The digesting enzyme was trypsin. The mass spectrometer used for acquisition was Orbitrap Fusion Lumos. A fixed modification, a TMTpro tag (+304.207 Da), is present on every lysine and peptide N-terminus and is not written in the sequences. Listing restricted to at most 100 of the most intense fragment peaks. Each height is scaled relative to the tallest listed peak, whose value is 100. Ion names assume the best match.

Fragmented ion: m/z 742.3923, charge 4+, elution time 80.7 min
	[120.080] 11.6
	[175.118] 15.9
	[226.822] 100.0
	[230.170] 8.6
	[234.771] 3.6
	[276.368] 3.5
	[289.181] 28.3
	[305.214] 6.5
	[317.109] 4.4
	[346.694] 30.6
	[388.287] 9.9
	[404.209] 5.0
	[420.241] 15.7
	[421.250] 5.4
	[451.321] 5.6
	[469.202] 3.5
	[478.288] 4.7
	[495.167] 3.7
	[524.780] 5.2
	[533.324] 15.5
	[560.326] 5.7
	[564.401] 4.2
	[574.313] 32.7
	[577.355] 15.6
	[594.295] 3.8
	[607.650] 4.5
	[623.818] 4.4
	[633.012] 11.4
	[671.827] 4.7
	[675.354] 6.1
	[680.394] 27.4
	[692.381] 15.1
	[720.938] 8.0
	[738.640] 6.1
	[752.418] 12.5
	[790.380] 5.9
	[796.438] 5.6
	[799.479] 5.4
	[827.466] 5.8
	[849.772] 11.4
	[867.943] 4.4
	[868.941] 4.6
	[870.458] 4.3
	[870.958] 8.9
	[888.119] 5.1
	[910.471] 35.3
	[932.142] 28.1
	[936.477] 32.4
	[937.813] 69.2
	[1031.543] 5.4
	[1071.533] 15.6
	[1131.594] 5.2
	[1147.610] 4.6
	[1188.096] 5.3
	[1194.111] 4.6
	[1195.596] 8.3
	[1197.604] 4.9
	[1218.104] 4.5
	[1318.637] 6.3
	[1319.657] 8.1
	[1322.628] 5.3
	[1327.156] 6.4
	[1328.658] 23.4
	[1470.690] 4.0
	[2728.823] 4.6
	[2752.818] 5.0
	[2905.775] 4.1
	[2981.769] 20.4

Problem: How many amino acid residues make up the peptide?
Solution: Its length is 19 residues.

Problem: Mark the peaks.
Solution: y1 (175.118), y3 (478.288), y4 (577.355), y4++ (289.181), y5 (692.381), y5++ (346.694), y6++ (404.209), y8++ (524.780), y9 (1147.610), y9++ (574.313), y18+++ (849.772), b1 (420.241), b2 (533.324), b3 (680.394), b4 (827.466), b6 (1071.533), b7++ (752.418), b10++ (910.471), b15++ (1195.596), y4-NH3 (560.326), y5-NH3 (675.354), y6-NH3 (790.380), int(SND) (317.109), F immonium (120.080), whole tag (305.214)

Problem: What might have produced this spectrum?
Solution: DLFFEDKSNDVIQDDVFRR, 0.99

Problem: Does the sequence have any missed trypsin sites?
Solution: Uncut after K7 and R18; total 2.

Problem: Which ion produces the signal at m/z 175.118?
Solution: m/z 175.118 represents y1, namely the last residue (R), charge 1+.

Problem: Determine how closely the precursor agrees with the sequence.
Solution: The mass error is -1.0 ppm, as the calculated m/z is 742.3930.